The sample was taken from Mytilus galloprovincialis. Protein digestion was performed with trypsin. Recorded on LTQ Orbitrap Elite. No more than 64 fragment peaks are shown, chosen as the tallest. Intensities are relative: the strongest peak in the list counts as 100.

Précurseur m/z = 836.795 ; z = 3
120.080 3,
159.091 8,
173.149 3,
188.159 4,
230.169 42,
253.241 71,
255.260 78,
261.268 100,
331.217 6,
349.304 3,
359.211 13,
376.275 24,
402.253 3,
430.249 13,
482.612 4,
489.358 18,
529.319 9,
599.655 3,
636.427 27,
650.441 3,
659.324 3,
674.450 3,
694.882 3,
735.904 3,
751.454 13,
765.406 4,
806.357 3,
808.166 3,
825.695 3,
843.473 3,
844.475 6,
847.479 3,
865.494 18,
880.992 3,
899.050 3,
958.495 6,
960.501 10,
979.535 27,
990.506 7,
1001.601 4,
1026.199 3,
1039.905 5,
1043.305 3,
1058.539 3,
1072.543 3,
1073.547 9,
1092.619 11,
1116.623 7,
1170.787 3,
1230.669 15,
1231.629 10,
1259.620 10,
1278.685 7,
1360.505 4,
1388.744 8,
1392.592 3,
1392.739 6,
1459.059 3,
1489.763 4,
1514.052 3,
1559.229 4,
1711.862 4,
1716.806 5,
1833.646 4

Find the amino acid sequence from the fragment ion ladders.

Precursor neutral mass is 2507.363 Da (m/z 836.795, charge state 3+).

Take water plus a proton (19.018) as the start and read the y series from the C-terminus:
y1 376.275: +357.257 = K(+229.16)
y2 489.358: +113.083 = L/I
y3 636.427: +147.069 = F
y4 751.454: +115.027 = D
y5 865.494: +114.040 = N
y6 979.535: +114.041 = N
y7 1092.619: +113.084 = L/I
y9 1392.739: +300.120 = tentatively H + Y, or N + W, order unknown
Interval from the last y ion to the full peptide (MH+): 1115.63 = unidentified residues

b series, N-terminal end first, starting from the mass of a proton (1.007):
b1 359.211: +358.204 = E with the terminal +229.16
b2 430.249: +71.038 = A
b3 529.319: +99.070 = V
b5 1001.601: +472.282 = tentatively D + K(+229.16), order unknown
b6 1116.623: +115.022 = D
b7 1230.669: +114.046 = N

Between the cleavages of b 1230.669 and y 1092.619, by the precursor mass: 186.09 = W

Partial sequence: [TMT6plex]-EAV<472.282>DNWLNNDFLK[TMT6plex]. Leu and Ile weigh the same, so both are written L.

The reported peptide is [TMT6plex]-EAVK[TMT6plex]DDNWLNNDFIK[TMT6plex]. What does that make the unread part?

- K[TMT6plex]D: calculated 472.285, observed 472.282
Whole peptide: calculated 2507.363 Da, measured 2507.363.

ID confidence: 99%
Ion assignments: 120.08 is immonium F, 159.09 is immonium W, 230.17 is intact tag, 331.22 is a1, 359.21 is b1, 376.28 is y1, 402.25 is a2, 430.25 is b2, 489.36 is y2, 529.32 is b3, 636.43 is y3, 751.45 is y4, 847.48 is y5-H2O, 865.49 is y5, 979.54 is y6, 1001.60 is b5, 1058.54 is b14-NH3++, 1092.62 is y7, 1116.62 is b6, 1230.67 is b7, 1392.74 is y9, 1489.76 is y10-H2O